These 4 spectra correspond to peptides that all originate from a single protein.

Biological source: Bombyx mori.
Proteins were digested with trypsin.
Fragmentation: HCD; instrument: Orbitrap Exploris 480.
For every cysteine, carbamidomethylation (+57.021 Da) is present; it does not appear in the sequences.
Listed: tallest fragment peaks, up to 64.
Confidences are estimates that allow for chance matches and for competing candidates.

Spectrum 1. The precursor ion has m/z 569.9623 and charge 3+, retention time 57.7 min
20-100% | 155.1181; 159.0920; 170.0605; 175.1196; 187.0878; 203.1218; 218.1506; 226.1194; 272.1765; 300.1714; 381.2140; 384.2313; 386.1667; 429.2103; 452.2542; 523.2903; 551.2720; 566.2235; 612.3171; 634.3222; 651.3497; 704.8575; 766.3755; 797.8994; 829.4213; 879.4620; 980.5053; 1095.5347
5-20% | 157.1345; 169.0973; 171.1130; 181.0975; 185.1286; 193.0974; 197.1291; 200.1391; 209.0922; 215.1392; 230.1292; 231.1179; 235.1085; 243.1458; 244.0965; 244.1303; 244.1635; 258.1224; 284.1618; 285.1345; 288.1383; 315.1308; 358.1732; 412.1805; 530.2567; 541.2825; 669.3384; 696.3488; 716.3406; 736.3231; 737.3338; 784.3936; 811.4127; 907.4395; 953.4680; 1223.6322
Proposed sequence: IWANKDTIDQAAYAK
Match confidence: near certain, 99%
Lower-ranked matches: -
Fragment annotation: 218.1506 y(2) | 381.2140 y(3) | 452.2542 y(4) | 523.2903 y(5) | 651.3497 y(6) | 766.3755 y(7) | 879.4620 y(8) | 980.5053 y(9) | 1095.5347 y(10) | 1223.6322 y(11) | 612.3171 y(11)^2 | 669.3384 y(12)^2 | 704.8575 y(13)^2 | 797.8994 y(14)^2 | 300.1714 b(2) | 829.4213 b(7) | 200.1391 y(2)-H2O | 634.3222 y(6)-NH3 | 696.3488 y(13)-NH3^2 | 811.4127 b(7)-H2O | 272.1765 a(2) | 197.1291 TI-H2O internal | 215.1392 TI internal | 230.1292 WA-CO internal | 235.1085 AY internal | 243.1458 NK internal | 244.1303 KD internal | 258.1224 WA internal | 315.1308 DQA internal | 358.1732 NKD internal | 386.1667 DQAA internal | 429.2103 ANKD internal | 159.0920 immonium W

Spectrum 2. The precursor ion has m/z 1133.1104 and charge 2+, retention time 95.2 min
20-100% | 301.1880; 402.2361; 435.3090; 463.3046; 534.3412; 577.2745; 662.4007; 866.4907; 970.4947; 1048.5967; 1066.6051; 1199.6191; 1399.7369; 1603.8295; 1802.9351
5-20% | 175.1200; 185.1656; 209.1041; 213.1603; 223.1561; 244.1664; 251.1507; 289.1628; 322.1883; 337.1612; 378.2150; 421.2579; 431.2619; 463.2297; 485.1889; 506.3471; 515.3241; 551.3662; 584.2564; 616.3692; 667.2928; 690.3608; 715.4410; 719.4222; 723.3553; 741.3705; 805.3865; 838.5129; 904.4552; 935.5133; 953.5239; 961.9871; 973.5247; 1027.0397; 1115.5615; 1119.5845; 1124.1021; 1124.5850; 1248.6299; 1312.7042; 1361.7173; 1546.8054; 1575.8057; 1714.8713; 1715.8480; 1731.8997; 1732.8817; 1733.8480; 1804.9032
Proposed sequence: IVLHAQGFSIPEEEVTLTGPK
Match confidence: near certain, 99%
Lower-ranked matches: -
Fragment annotation: 244.1664 y(2) | 301.1880 y(3) | 402.2361 y(4) | 515.3241 y(5) | 616.3692 y(6) | 715.4410 y(7) | 973.5247 y(9) | 1199.6191 y(11) | 1312.7042 y(12) | 1399.7369 y(13) | 1546.8054 y(14) | 1603.8295 y(15) | 1731.8997 y(16) | 1802.9351 y(17) | 970.4947 y(18)^2 | 1027.0397 y(19)^2 | 213.1603 b(2) | 463.3046 b(4) | 534.3412 b(5) | 662.4007 b(6) | 719.4222 b(7) | 866.4907 b(8) | 953.5239 b(9) | 1066.6051 b(10) | 1714.8713 y(16)-NH3 | 961.9871 y(18)-NH3^2 | 935.5133 b(9)-H2O | 1048.5967 b(10)-H2O | 1732.8817 b(16)-H2O | 185.1656 a(2) | 435.3090 a(4) | 506.3471 a(5) | 1124.1021 precursor-H2O^2 | 209.1041 HA internal | 223.1561 LH-CO internal | 251.1507 LH internal | 322.1883 LHA internal | 337.1612 HAQ internal | 421.2579 VLHA internal | 485.1889 PEEE internal | 584.2564 PEEEV internal

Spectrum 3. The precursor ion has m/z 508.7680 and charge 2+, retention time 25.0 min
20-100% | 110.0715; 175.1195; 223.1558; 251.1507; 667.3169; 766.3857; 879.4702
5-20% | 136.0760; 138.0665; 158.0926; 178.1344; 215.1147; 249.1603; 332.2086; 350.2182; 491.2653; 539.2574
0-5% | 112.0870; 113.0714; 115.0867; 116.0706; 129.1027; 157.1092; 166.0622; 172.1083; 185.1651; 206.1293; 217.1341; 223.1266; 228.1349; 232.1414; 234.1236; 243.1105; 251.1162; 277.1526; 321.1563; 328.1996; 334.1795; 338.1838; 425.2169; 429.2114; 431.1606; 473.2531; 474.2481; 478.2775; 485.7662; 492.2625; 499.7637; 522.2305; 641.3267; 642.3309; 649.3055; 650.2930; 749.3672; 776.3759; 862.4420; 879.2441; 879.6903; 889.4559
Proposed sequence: HLVQNSYR
Match confidence: near certain, 99%
Lower-ranked matches: -
Fragment annotation: 175.1195 y(1) | 338.1838 y(2) | 425.2169 y(3) | 539.2574 y(4) | 667.3169 y(5) | 766.3857 y(6) | 879.4702 y(7) | 251.1507 b(2) | 350.2182 b(3) | 478.2775 b(4) | 157.1092 y(1)-H2O | 158.0926 y(1)-NH3 | 321.1563 y(2)-NH3 | 522.2305 y(4)-NH3 | 649.3055 y(5)-H2O | 650.2930 y(5)-NH3 | 862.4420 y(7)-NH3 | 332.2086 b(3)-H2O | 223.1558 a(2) | 499.7637 precursor-H2O^2 | 215.1147 QN-CO internal | 228.1349 VQ internal | 243.1105 QN internal | 429.2114 VQNS internal | 110.0715 immonium H | 112.0870 immonium R-NH3 | 136.0760 immonium Y

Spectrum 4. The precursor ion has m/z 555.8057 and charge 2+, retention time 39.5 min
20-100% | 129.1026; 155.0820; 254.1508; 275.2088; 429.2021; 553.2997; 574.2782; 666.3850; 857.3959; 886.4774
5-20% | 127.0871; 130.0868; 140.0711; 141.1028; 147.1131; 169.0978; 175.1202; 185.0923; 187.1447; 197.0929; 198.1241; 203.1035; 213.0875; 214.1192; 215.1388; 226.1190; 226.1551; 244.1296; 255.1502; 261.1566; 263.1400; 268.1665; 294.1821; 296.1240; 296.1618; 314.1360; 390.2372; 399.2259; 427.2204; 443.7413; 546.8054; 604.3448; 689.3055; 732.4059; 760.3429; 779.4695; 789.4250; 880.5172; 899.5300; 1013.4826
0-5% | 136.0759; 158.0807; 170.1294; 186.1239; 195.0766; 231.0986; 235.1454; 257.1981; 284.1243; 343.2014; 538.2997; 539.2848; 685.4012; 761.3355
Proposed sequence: ETTLLYDKK
Match confidence: near certain, 99%
Lower-ranked matches: -
Fragment annotation: 147.1131 y(1) | 275.2088 y(2) | 390.2372 y(3) | 553.2997 y(4) | 666.3850 y(5) | 779.4695 y(6) | 880.5172 y(7) | 231.0986 b(2) | 129.1026 y(1)-H2O | 130.0868 y(1)-NH3 | 257.1981 y(2)-H2O | 213.0875 b(2)-H2O | 314.1360 b(3)-H2O | 427.2204 b(4)-H2O | 203.1035 a(2) | 546.8054 precursor-H2O^2 | 136.0759 immonium Y

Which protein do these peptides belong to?
Aminopeptidase (101745887, I3VR83).

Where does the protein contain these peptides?
IVLHAQGFSIPEEEVTLTGPK (64-84), IWANKDTIDQAAYAK (259-273), ETTLLYDKK (319-327), HLVQNSYR (683-690).

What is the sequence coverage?
Sequence coverage: 53/936 residues, 6%.